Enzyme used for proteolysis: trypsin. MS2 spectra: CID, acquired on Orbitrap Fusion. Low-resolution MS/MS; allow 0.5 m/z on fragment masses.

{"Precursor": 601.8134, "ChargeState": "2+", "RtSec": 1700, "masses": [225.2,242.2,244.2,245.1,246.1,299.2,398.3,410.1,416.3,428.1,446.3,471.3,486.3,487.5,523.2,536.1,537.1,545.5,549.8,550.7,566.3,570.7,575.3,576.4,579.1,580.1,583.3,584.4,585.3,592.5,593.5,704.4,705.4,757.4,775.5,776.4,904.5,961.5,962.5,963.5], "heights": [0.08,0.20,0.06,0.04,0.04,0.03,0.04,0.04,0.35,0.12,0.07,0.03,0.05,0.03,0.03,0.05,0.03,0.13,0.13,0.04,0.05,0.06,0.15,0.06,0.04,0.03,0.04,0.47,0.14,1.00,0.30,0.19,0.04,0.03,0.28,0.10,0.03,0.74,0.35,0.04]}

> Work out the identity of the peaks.
246.1 y2+, 446.3 y4+, 575.3 y5+, 704.4 y6+, 775.5 y7+, 904.5 y8+, 961.5 y9+, 545.5 y10++, 242.2 b2+, 299.2 b3+, 428.1 b4+, 225.2 b2-NH3+, 410.1 b4-H2O+, 471.3 a5+, 592.5 p-H2O++, 576.4 y5+ isotope, 705.4 y6+ isotope, 776.4 y7+ isotope, 962.5 y9+ isotope

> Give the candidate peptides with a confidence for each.
LQGEAEETVAR, 99%

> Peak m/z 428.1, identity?
The ion b4+ gives the peak at m/z 428.1; it corresponds to the first 4 residues (LQGE), charge 1+.